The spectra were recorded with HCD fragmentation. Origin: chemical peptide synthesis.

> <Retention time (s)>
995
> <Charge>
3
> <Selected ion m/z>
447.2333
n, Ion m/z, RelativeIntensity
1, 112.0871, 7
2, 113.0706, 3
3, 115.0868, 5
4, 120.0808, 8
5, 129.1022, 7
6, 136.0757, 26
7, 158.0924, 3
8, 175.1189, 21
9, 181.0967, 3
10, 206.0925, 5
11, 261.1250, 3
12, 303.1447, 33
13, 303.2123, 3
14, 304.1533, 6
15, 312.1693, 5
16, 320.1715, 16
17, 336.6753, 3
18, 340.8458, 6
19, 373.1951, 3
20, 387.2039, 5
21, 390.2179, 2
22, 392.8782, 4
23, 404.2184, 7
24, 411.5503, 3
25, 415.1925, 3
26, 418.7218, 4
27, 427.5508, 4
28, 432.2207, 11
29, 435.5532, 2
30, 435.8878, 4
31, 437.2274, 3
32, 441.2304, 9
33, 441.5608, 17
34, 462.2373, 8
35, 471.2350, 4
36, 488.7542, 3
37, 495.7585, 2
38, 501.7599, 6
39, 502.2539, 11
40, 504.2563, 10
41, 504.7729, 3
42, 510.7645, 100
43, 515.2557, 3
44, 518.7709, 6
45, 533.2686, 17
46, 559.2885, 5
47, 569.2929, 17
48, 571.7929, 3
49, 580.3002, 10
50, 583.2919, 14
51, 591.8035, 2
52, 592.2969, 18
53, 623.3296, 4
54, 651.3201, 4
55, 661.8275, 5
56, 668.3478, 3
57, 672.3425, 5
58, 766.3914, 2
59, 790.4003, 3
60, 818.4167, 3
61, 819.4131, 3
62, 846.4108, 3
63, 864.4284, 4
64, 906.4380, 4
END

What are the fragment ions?
112.0871: immonium R-NH3, 120.0808: immonium F, 136.0757: immonium Y, 158.0924: y1-NH3, 175.1189: y1, 303.1447: b2-NH3, 320.1715: b2, 336.6753: y5-NH3^2+, 340.8458: y8^3+, 392.8782: y9^3+, 404.2184: b6^2+, 415.1925: y3-NH3, 418.7218: y6^2+, 432.2207: y3, 441.2304: precursor-H2O^3+, 441.5608: precursor-NH3^3+, 462.2373: y7^2+, 501.7599: y8-H2O^2+, 502.2539: y8-NH3^2+, 504.2563: b4, 510.7645: y8^2+, 515.2557: y4-H2O, 518.7709: b8^2+, 533.2686: y4, 580.3002: y9-NH3^2+, 583.2919: b9^2+, 623.3296: a5, 651.3201: b5, 672.3425: y5-NH3, 790.4003: b6-NH3, 819.4131: y6-NH3, 906.4380: y7-NH3

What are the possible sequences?
YRPSFRTQER, probability 0.99